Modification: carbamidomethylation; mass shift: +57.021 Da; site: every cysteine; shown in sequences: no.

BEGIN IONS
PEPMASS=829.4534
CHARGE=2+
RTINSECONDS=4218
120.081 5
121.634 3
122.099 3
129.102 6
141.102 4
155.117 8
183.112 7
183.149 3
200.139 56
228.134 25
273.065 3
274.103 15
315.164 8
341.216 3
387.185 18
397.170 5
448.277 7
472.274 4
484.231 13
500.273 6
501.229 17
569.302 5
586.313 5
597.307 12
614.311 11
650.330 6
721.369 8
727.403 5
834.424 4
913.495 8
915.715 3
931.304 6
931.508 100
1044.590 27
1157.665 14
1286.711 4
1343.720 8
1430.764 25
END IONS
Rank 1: NISGEIIPIASDITSK, confident
Molecular formula: C72H124N18O26; Theoretical neutral mass: 1656.8934 Da; Share of listed intensity explained: 79%; Source protein: Uncharacterized protein (ASPBRDRAFT_137436, A0A1L9U4Y3); Protein positions: 66-81; Precursor neutral mass: 1656.892 Da; Order taken from the database: N1-I2, P8-I9, S11-D12, I13-K16
Fragment assignments: 129.10 y1-H2O | 200.14 a2 | 228.13 b2 | 274.10 internal SGE | 315.16 b3 | 387.19 internal ISGE | 448.28 y4 | 501.23 b5 | 586.31 a6 | 614.31 b6 | 650.33 y6 | 721.37 y7 | 727.40 b7 | 913.50 y9-H2O | 931.51 y9 | 1044.59 y10 | 1157.67 y11 | 1286.71 y12 | 1343.72 y13 | 1430.76 y14

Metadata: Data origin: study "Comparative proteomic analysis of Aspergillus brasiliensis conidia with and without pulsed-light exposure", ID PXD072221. Source organism: Aspergillus brasiliensis CBS 101740. Sample details: strain: CBS 101740; material: conidia; treatment: pulsed light; dose: 1.24 J/cm2. Digested with trypsin. The mass spectrometer was Q Exactive HF.